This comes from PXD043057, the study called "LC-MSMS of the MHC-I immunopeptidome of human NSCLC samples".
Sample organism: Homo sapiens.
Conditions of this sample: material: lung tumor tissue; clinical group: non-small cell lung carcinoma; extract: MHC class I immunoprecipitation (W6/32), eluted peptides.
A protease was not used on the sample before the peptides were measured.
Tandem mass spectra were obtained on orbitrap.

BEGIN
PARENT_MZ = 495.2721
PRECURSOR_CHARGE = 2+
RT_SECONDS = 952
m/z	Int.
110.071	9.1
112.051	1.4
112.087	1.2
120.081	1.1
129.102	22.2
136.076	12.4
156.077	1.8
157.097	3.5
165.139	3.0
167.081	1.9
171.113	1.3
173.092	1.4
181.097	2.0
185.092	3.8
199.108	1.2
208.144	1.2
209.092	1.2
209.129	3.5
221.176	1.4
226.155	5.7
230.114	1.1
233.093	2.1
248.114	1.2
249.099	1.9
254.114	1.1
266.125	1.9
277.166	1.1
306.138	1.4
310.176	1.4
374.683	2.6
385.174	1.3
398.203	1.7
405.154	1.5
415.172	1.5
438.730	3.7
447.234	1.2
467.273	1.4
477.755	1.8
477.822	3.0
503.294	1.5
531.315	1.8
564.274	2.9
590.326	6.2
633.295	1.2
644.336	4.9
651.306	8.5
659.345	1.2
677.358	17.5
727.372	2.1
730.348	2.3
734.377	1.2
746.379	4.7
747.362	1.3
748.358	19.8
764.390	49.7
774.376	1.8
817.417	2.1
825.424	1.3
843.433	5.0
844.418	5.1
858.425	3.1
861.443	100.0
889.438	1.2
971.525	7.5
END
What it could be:
* KPSSSTNRL, 0.75
* KPSSSSRQL, 0.25
The evidence is split between these peptides.
Fragment annotation for the first candidate:
503.294 → y(4)
590.326 → y(5)
677.358 → y(6)
764.390 → y(7)
861.443 → y(8)
226.155 → b(2)
659.345 → y(6)-H2O
746.379 → y(7)-H2O
747.362 → y(7)-NH3
843.433 → y(8)-H2O
844.418 → y(8)-NH3
208.144 → b(2)-H2O
209.129 → b(2)-NH3
157.097 → int PS-CO
167.081 → int PS-H2O
185.092 → int PS
112.087 → immonium R-NH3